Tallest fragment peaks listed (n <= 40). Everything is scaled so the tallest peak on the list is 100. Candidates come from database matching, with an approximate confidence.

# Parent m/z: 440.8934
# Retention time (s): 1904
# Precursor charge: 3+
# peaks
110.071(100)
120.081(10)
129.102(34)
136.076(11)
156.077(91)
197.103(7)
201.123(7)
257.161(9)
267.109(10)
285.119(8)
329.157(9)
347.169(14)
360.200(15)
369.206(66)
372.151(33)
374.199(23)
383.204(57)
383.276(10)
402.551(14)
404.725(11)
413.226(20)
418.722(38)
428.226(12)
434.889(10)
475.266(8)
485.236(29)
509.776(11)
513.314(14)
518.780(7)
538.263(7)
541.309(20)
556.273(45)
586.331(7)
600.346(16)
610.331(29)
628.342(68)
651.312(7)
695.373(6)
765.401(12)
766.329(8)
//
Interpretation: DGRVISHAISEH (99%)
Mods: none; Chemical formula: C55H89N19O19; Theoretical neutral mass: 1319.6582 Da; Error: +0.1 ppm; Protein: Carbamoyl-phosphate synthase [ammonia], mitochondrial (CPS1, P31327); Residues: 1184-1195; Residues whose order the peaks leave open: G2-R3
Peak identities: 110.07 immonium H | 156.08 y(1) | 201.12 internal-IS | 267.11 y(2)-18 | 285.12 y(2) | 329.16 b(3) | 347.17 y(6)(2+) | 372.15 y(3) | 374.20 b(7)-18(2+) | 383.20 b(7)(2+) | 402.55 y(11)(3+) | 418.72 b(8)(2+) | 428.23 b(4) | 434.89 precursor-18(3+) | 475.27 b(9)(2+) | 485.24 y(4) | 509.78 b(10)-18(2+) | 513.31 a(5) | 518.78 b(10)(2+) | 538.26 y(5)-18 | 541.31 b(5) | 556.27 y(5) | 600.35 a(6) | 610.33 b(6)-18 | 628.34 b(6) | 765.40 b(7)

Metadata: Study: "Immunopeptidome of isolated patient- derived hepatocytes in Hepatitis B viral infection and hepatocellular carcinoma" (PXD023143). This one is from Homo sapiens. Conditions of this sample: extract: HLA-I bound peptides (immunoprecipitation). Enzyme: none (no digestion step). MS2 spectra: HCD, acquired on Orbitrap Fusion Lumos.